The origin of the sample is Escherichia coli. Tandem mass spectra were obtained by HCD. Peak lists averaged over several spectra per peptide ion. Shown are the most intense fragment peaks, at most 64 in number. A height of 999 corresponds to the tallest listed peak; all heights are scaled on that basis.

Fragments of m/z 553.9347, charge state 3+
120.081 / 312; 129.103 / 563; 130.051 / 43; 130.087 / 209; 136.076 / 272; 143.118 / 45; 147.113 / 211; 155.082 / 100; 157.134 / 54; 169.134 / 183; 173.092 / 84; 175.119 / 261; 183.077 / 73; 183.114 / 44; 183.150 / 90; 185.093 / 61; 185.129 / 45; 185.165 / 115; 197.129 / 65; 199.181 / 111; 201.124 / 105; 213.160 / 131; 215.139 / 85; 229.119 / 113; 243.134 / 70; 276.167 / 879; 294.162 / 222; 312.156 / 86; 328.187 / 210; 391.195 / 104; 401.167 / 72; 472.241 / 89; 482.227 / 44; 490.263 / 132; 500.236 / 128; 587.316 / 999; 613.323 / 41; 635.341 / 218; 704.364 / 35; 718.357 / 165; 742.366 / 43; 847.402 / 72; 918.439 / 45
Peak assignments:
ion	m/z
y(1)	175.119
y(2)	276.167
y(3)	391.195
y(4)	490.263
y(5)	587.316
y(5) 2+	294.162
y(6)	718.357
y(7)	847.402
y(8)	918.439
b(4)	401.167
b(5)	500.236
b(6)	613.323
b(7)	742.366
b(5)-H2O	482.227
a(2)	143.118
a(5)	472.241
int PV-CO	169.134
int VL-CO	185.165
int PV	197.129
int VL	213.160
int LE-CO	215.139
int LE	243.134
int PVD	312.156
int DVL	328.187
Interpretation: LGDDVLEAEMPVDTR (confidence 0.99)
Theoretical neutral mass: 1658.7822 Da | Cleavages seen: 11 of 14 | Source protein: Proofreading thioesterase EntH (entH, P0A8Y8) | Position in protein: 31-45 | Taxon: Escherichia coli